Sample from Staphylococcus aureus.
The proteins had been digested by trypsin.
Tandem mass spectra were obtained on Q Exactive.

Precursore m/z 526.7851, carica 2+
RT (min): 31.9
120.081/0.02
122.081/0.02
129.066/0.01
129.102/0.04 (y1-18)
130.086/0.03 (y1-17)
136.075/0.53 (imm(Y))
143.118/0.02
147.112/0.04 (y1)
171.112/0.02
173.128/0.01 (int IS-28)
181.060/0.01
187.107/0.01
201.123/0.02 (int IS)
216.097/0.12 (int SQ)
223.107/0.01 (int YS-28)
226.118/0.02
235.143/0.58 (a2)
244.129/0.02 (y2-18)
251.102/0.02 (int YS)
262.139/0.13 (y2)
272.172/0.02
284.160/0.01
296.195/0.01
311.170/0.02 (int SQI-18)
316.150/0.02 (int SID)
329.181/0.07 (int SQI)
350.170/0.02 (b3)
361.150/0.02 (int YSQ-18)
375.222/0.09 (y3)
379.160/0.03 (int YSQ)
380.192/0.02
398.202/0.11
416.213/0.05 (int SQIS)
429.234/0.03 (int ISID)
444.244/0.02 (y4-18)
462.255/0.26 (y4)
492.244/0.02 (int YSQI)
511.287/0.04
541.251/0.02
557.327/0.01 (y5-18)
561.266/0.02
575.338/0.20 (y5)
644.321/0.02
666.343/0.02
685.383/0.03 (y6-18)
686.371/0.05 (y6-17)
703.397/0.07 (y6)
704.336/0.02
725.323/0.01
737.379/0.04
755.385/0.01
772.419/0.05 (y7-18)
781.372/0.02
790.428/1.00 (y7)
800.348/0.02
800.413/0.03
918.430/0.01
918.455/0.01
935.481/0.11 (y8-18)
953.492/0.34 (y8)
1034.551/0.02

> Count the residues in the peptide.
Number of residues: 9.

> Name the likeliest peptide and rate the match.
1. VYSQISIDK - very strong